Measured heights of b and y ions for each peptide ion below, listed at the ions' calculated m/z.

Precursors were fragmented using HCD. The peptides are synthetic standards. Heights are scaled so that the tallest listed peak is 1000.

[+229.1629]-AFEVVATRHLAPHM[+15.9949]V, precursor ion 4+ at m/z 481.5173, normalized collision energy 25
peak 265.122 / 100 y2
peak 301.207 / 50 b1
peak 342.181 / 10 y6^2+
peak 383.538 / 50 y10^3+
peak 402.181 / 50 y3
peak 414.238 / 30 b9^3+
peak 416.561 / 240 y11^3+
peak 448.276 / 310 b2
peak 449.584 / 100 y12^3+
peak 451.933 / 40 b10^3+
peak 475.612 / 110 b11^3+
peak 488.761 / 10 y8^2+
peak 499.233 / 280 y4
peak 539.285 / 150 y9^2+
peak 552.324 / 30 b8^2+
peak 553.649 / 80 b13^3+
peak 570.270 / 70 y5
peak 574.803 / 930 y10^2+
peak 577.318 / 1000 b3
peak 602.661 / 10 b14^3+
peak 620.854 / 140 b9^2+
peak 624.338 / 730 y11^2+
peak 673.872 / 110 y12^2+
peak 676.387 / 610 b4
peak 677.396 / 230 b10^2+
peak 683.354 / 10 y6
peak 712.914 / 50 b11^2+
peak 775.455 / 30 b5

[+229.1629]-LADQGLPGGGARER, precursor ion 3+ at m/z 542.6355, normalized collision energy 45
peak 175.119 / 290 y1
peak 294.664 / 10 y5^2+
peak 304.162 / 60 y2
peak 323.175 / 30 y6^2+
peak 343.254 / 330 b1
peak 351.686 / 40 y7^2+
peak 400.212 / 400 y8^2+
peak 414.291 / 300 b2
peak 456.754 / 10 y9^2+
peak 460.263 / 10 y3
peak 485.265 / 10 y10^2+
peak 529.318 / 1000 b3
peak 549.294 / 40 y11^2+
peak 588.321 / 10 y5
peak 642.326 / 150 y13^2+
peak 645.343 / 40 y6
peak 657.377 / 390 b4
peak 702.364 / 100 y7
peak 714.398 / 610 b5
peak 799.417 / 180 y8
peak 827.482 / 30 b6
peak 969.522 / 10 y10

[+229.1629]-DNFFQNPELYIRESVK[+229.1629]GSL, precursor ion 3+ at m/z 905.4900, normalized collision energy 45
peak 132.102 / 20 y1
peak 219.134 / 20 y2
peak 345.197 / 1000 b1
peak 459.240 / 920 b2
peak 552.832 / 20 y8^2+
peak 606.308 / 850 b3
peak 633.413 / 200 y4
peak 690.906 / 30 y10^2+
peak 732.482 / 60 y5
peak 747.448 / 50 y11^2+
peak 753.377 / 440 b4
peak 819.514 / 110 y6
peak 860.496 / 20 y13^2+
peak 881.435 / 320 b5
peak 917.517 / 10 y14^2+
peak 948.556 / 70 y7
peak 981.547 / 10 y15^2+
peak 995.478 / 280 b6
peak 1092.531 / 10 b7
peak 1104.657 / 20 y8
peak 1221.574 / 50 b8
peak 1334.658 / 10 b9
peak 1380.805 / 20 y10
peak 1719.984 / 30 y13

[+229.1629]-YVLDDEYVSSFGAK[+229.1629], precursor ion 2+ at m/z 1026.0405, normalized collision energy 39
peak 376.276 / 490 y1
peak 393.234 / 1000 b1
peak 447.313 / 170 y2
peak 492.302 / 650 b2
peak 504.334 / 430 y3
peak 605.386 / 200 b3
peak 651.403 / 240 y4
peak 720.413 / 430 b4
peak 738.435 / 230 y5
peak 825.467 / 420 y6
peak 835.440 / 470 b5
peak 924.535 / 150 y7
peak 964.482 / 350 b6
peak 1087.599 / 90 y8
peak 1127.546 / 250 b7
peak 1216.641 / 110 y9
peak 1226.614 / 110 b8
peak 1313.646 / 60 b9
peak 1331.668 / 80 y10
peak 1400.678 / 20 b10
peak 1446.695 / 50 y11
peak 1559.779 / 40 y12
peak 1604.768 / 10 b12
peak 1658.848 / 30 y13

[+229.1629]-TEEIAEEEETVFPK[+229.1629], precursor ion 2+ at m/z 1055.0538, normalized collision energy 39
peak 331.218 / 110 b1
peak 376.276 / 250 y1
peak 460.260 / 200 b2
peak 473.328 / 1000 y2
peak 589.303 / 450 b3
peak 620.397 / 220 y3
peak 702.387 / 240 b4
peak 719.465 / 30 y4
peak 773.424 / 170 b5
peak 820.513 / 30 y5
peak 902.467 / 150 b6
peak 949.556 / 20 y6
peak 1031.509 / 100 b7
peak 1078.598 / 10 y7
peak 1160.552 / 70 b8
peak 1289.595 / 70 b9
peak 1390.642 / 40 b10

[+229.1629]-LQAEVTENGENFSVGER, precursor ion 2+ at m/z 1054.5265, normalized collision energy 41
peak 175.119 / 660 y1
peak 304.162 / 60 y2
peak 343.254 / 1000 b1
peak 361.183 / 170 y3
peak 460.251 / 130 y4
peak 471.313 / 940 b2
peak 542.350 / 420 b3
peak 547.283 / 130 y5
peak 671.393 / 930 b4
peak 694.352 / 120 y6
peak 770.461 / 330 b5
peak 808.395 / 230 y7
peak 871.509 / 160 b6
peak 994.459 / 120 y9
peak 1000.551 / 130 b7
peak 1108.502 / 140 y10
peak 1114.594 / 40 b8
peak 1171.616 / 20 b9
peak 1237.544 / 50 y11
peak 1300.658 / 40 b10
peak 1338.592 / 60 y12
peak 1414.701 / 30 b11
peak 1437.661 / 70 y13
peak 1566.703 / 30 y14
peak 1637.740 / 30 y15

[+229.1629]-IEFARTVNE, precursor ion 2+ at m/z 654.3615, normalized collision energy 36
peak 148.060 / 220 y1
peak 262.103 / 690 y2
peak 343.254 / 880 b1
peak 361.172 / 30 y3
peak 423.755 / 600 b5^2+
peak 462.219 / 40 y4
peak 472.297 / 890 b2
peak 474.279 / 300 b6^2+
peak 523.813 / 350 b7^2+
peak 580.835 / 1000 b8^2+
peak 618.321 / 100 y5
peak 619.365 / 610 b3
peak 689.358 / 220 y6
peak 690.402 / 480 b4
peak 836.426 / 610 y7
peak 846.503 / 30 b5
peak 965.469 / 830 y8
peak 1046.620 / 30 b7

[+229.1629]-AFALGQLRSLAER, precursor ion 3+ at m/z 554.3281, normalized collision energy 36
peak 175.119 / 1000 y1
peak 301.207 / 180 b1
peak 304.162 / 40 y2
peak 366.212 / 20 y6^2+
peak 375.199 / 110 y3
peak 422.754 / 30 y7^2+
peak 448.276 / 200 b2
peak 486.783 / 10 y8^2+
peak 488.283 / 80 y4
peak 515.294 / 30 y9^2+
peak 519.313 / 550 b3
peak 543.835 / 90 b8^2+
peak 571.836 / 30 y10^2+
peak 575.315 / 280 y5
peak 587.351 / 70 b9^2+
peak 607.354 / 60 y11^2+
peak 632.397 / 190 b4
peak 643.893 / 80 b10^2+
peak 679.411 / 130 b11^2+
peak 680.888 / 100 y12^2+
peak 689.418 / 130 b5
peak 743.933 / 220 b12^2+
peak 817.477 / 80 b6
peak 930.561 / 20 b7